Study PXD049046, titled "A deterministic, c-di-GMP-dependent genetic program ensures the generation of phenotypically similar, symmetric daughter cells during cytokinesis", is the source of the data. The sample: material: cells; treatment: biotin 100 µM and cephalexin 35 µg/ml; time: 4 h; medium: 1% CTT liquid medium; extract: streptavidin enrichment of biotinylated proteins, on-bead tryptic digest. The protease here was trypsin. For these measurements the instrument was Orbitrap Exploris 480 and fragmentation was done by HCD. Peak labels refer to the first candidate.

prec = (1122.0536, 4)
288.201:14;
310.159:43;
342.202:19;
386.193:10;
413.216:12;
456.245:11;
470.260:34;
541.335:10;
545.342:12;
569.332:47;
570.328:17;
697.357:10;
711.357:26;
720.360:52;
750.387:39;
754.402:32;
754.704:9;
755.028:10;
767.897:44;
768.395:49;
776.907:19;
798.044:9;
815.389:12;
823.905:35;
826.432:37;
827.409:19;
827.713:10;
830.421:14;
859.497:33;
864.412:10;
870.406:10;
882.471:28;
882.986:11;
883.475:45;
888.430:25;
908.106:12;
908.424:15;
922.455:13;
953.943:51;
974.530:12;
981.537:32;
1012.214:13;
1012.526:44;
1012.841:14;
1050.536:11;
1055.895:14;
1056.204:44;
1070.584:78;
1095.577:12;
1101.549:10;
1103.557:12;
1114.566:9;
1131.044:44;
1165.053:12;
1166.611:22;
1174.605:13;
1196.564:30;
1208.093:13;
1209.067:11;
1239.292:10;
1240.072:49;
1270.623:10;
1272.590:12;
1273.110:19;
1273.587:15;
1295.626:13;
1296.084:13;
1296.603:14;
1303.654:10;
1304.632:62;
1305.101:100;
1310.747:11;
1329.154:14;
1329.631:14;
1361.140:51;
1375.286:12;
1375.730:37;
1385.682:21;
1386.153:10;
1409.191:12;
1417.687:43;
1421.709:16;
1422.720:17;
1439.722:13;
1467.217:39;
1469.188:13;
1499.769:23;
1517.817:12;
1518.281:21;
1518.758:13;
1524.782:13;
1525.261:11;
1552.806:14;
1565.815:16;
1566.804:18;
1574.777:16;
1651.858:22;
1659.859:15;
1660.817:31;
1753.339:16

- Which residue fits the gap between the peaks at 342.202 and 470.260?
  With a residue mass of 128.059, glutamine (Q) matches the gap of 128.058.

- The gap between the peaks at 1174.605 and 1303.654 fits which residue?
  Observed 129.049, residue mass 129.043, matched to glutamate (E).

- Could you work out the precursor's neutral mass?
  4484.185 Da, from (m/z − 1.00728) × 4.

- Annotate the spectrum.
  {"288.201": "y2", "342.202": "b3", "413.216": "int(QVGQ)", "456.245": "int(EVQV)", "470.260": "b4", "541.335": "a5", "545.342": "y4", "569.332": "b5", "750.387": "y14²⁺", "754.402": "b7", "798.044": "y19³⁺", "815.389": "y15-NH3²⁺", "823.905": "y15²⁺", "859.497": "y8", "882.471": "b8", "888.430": "y16²⁺", "953.943": "y17²⁺", "974.530": "y9", "981.537": "b9", "1095.577": "b10", "1103.557": "y10", "1131.044": "y18²⁺", "1166.611": "b11", "1174.605": "y11", "1196.564": "y19²⁺", "1240.072": "y20²⁺", "1296.084": "y21-NH3²⁺", "1303.654": "y12", "1361.140": "y22²⁺", "1385.682": "y13-NH3", "1417.687": "y23²⁺", "1421.709": "b14-H2O", "1422.720": "b14-H2O 13C", "1439.722": "b14", "1467.217": "y24²⁺", "1499.769": "y14", "1552.806": "b15", "1651.858": "b16"}

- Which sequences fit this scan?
  IEVQVGQQVNAGDTLVILESMK(bio)MEM(ox)PVEAEDGGTVKEIR, 0.90

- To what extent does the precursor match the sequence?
  Computed m/z 1122.0560, giving -2.1 ppm error.

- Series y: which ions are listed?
  y2, y4, y8, y9, y10, y11, y12, y14, y15, y16, y17, y18, y19, y20, y22, y23 and y24.

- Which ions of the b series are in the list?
  b3, b4, b5, b7, b8, b9, b10, b11, b14, b15 and b16.

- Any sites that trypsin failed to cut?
  Cleavage did not occur after K36; the total is 1.